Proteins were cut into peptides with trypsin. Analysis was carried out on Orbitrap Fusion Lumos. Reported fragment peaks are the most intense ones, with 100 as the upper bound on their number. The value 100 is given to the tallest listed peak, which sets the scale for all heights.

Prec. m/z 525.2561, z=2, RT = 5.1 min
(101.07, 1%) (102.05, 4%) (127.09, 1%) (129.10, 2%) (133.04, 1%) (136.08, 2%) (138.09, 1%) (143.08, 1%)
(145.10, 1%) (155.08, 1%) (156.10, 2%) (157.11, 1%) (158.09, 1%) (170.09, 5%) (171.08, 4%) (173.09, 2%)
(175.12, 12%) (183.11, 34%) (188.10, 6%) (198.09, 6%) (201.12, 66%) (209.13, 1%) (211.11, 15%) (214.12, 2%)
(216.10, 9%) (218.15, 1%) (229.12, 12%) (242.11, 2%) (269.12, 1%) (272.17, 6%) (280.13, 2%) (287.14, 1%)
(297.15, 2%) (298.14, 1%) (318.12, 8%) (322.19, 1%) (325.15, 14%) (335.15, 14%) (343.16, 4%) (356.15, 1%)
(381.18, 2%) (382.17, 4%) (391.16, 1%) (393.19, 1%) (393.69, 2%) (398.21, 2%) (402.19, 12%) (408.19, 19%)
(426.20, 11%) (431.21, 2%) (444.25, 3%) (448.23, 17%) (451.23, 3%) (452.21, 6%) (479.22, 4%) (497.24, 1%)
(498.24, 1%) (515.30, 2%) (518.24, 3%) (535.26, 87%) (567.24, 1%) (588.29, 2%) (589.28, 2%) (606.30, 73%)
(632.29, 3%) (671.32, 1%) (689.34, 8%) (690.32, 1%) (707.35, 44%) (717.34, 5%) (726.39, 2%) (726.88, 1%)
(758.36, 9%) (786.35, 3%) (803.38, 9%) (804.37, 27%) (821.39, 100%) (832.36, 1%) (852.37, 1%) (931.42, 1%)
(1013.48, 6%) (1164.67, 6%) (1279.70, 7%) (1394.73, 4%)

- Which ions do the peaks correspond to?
  175.12 is y1; 335.15 is y2; 448.23 is y3; 535.26 is y4; 606.30 is y5; 707.35 is y6; 821.39 is y7; 229.12 is b2; 343.16 is b3; 157.11 is y1-H2O; 158.09 is y1-NH3; 318.12 is y2-NH3; 431.21 is y3-NH3; 518.24 is y4-NH3; 588.29 is y5-H2O; 589.28 is y5-NH3; 689.34 is y6-H2O; 690.32 is y6-NH3; 803.38 is y7-H2O; 804.37 is y7-NH3; 402.19 is y7-H2O++; 211.11 is b2-H2O; 325.15 is b3-H2O; 426.20 is b4-H2O; 102.05 is a1; 201.12 is a2; 145.10 is internal TA-CO; 155.08 is internal TA-H2O; 173.09 is internal TA; 188.10 is internal NT-CO; 198.09 is internal NT-H2O; 214.12 is internal VN; 216.10 is internal NT; 269.12 is internal NTA-H2O; 287.14 is internal NTA; 133.04 is immonium C(cam)

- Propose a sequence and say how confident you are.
  EVNTASLC(cam)R
Certainty: very strong

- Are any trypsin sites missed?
  The peptide contains none.

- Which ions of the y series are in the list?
  y1, y2, y3, y4, y5, y6 and y7.

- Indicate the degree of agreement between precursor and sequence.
  Error +0.5 ppm vs. calculated m/z 525.2558.

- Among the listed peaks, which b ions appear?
  b2 and b3.